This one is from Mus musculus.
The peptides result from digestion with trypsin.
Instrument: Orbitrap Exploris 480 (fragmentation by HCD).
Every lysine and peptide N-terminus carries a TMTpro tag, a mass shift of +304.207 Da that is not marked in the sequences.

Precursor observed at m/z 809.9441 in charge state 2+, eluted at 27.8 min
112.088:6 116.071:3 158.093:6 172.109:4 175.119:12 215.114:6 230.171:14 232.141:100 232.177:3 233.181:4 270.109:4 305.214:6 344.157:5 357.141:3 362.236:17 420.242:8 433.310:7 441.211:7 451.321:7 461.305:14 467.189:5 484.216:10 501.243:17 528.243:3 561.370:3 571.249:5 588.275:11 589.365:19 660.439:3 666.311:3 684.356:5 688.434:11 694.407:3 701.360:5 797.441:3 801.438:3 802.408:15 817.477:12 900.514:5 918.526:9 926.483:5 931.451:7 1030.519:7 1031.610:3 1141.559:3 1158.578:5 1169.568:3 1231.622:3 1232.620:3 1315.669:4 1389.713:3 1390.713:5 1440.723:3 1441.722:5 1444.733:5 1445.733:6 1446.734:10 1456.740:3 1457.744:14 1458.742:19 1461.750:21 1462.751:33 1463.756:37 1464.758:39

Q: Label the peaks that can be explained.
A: 112.088 -> immonium R-17 | 158.093 -> y1-17 | 175.119 -> y1 | 215.114 -> y2-17 | 232.141 -> y2 | 270.109 -> int PGD | 305.214 -> tag ion | 357.141 -> int SPGD | 362.236 -> b1 | 433.310 -> a2 | 461.305 -> b2 | 484.216 -> y5-17 | 501.243 -> y5 | 561.370 -> a3 | 571.249 -> y6-17 | 588.275 -> y6 | 589.365 -> b3 | 660.439 -> a4 | 688.434 -> b4 | 701.360 -> y7 | 802.408 -> y8 | 817.477 -> b5 | 900.514 -> b6-18 | 918.526 -> b6 | 931.451 -> y9 | 1030.519 -> y10 | 1031.610 -> b7 | 1141.559 -> y11-17 | 1158.578 -> y11

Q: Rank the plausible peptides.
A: GVQVETISPGDGR
ID confidence: confident, 99%
Probable co-eluting peptide: DTYLENEK, 2+, precursor 810.45. Ions: 451.321 -> y1 | 684.356 -> b3 | 694.407 -> y3 | 797.441 -> b4 | 926.483 -> b5 | 1169.568 -> b7